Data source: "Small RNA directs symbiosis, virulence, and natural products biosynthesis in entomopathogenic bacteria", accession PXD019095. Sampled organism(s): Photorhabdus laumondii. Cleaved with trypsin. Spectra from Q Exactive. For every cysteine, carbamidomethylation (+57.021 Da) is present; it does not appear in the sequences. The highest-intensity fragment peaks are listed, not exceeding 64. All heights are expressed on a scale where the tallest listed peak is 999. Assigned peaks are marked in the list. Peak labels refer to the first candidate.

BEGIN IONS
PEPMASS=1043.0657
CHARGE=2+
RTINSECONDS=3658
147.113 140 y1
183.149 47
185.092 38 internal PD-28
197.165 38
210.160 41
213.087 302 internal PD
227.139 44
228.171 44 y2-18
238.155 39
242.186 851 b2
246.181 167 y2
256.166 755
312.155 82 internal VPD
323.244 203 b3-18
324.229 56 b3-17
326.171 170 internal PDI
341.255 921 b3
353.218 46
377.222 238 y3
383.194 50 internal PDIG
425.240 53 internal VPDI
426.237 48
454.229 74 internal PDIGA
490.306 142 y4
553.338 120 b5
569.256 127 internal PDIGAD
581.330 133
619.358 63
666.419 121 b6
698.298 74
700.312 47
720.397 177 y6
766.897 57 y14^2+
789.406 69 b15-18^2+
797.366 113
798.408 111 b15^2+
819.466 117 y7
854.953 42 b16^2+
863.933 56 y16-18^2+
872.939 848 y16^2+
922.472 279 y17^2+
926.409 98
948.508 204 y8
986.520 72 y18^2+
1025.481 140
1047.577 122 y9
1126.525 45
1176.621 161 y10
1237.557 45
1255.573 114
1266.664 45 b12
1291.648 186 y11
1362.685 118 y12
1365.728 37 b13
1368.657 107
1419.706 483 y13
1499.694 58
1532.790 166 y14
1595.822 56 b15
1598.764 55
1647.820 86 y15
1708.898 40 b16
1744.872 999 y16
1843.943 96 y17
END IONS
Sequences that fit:
- IKVPDIGADEVEVTEIMVK, probability 99%
Mods: none | Calculated mass: 2084.1075 Da | Cleavages seen: 17 of 18 | Source protein: Acetyltransferase component of pyruvate dehydrogenase complex (aceF, A0A6L9JLF1) | Residues the ladder does not order: T14-E15